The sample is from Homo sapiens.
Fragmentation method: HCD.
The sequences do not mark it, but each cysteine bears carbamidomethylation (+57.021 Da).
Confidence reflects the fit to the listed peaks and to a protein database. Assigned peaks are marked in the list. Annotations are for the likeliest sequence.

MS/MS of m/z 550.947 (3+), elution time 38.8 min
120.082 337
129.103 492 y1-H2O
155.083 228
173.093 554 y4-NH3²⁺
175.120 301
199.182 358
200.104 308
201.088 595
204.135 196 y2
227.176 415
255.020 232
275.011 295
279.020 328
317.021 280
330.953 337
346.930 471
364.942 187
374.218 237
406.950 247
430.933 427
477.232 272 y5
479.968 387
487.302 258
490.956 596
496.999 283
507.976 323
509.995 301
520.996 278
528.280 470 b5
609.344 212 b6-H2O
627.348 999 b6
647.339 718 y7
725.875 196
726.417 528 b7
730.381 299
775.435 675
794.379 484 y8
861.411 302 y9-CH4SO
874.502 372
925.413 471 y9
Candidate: KAEAQVVMM[+15.9949]GLDSAGK - 85%
Modified residues: oxidation on M9; Chemical formula: C68H119N19O24S2; Calculated monoisotopic mass: 1649.8117 Da; Share of listed intensity explained: 37%; Bond coverage: 7 of 15; Protein match: ADP-ribosylation factor-like protein 11 (ARL11, Q969Q4); Protein positions: 10-25; Protein's organism: Homo sapiens; Measured neutral mass: 1649.819 Da; Order not shown by the fragments: K1-Q5, G10-L11, D12-A14, G15-K16